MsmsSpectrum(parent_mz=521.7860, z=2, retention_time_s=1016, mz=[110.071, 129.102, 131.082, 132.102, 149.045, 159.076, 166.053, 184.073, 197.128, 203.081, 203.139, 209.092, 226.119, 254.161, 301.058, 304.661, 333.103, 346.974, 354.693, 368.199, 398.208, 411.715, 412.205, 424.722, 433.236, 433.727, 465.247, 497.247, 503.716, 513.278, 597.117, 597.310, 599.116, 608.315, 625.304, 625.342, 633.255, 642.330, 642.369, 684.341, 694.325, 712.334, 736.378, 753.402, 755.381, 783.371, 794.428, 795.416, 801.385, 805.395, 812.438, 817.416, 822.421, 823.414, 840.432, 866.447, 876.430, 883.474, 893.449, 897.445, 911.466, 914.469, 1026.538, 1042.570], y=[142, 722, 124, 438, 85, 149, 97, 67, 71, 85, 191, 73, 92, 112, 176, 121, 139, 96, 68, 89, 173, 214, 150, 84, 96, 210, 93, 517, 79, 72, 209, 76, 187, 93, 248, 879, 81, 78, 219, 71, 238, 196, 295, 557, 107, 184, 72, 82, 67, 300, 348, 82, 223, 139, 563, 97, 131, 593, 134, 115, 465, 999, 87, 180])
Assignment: KPRQDQSAL, high
Molecular formula: C43H75N15O15 | Theoretical neutral mass: 1041.5567 Da | Mass error: +0.7 ppm | Cleavages seen: 6 of 8 | Protein match: Transmembrane protein 44 (TMEM44, Q2T9K0) | Taxon: Homo sapiens | Order taken from the database: R3-D5
Fragment annotation:
* 132.102 = y1 +L
* 203.139 = y2 +A
* 817.416 = y7
* 914.469 = y8 +P
* 625.342 = b5
* 753.402 = b6 +Q
* 840.432 = b7 +S
* 911.466 = b8 +A
* 897.445 = y8-NH3
* 608.315 = b5-NH3
* 304.661 = b5-NH3^2
* 736.378 = b6-NH3
* 368.199 = b6-H2O^2
* 822.421 = b7-H2O
* 823.414 = b7-NH3
* 411.715 = b7-H2O^2
* 412.205 = b7-NH3^2
* 812.438 = a7
* 883.474 = a8
* 513.278 = parent-NH3^2
* 1042.570 = parent
* 131.082 = SA-CO internal
* 159.076 = SA internal
* 254.161 = PR internal
* 497.247 = PRQD internal
* 625.304 = PRQDQ internal
* 712.334 = PRQDQS internal

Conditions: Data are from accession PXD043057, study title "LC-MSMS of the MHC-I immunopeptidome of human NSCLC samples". Sample: Homo sapiens. The sample: material: lung tumor tissue; clinical group: non-small cell lung carcinoma; extract: MHC class I immunoprecipitation (W6/32), eluted peptides. Digestion: none; peptides measured without protease treatment. The mass spectrometer was orbitrap.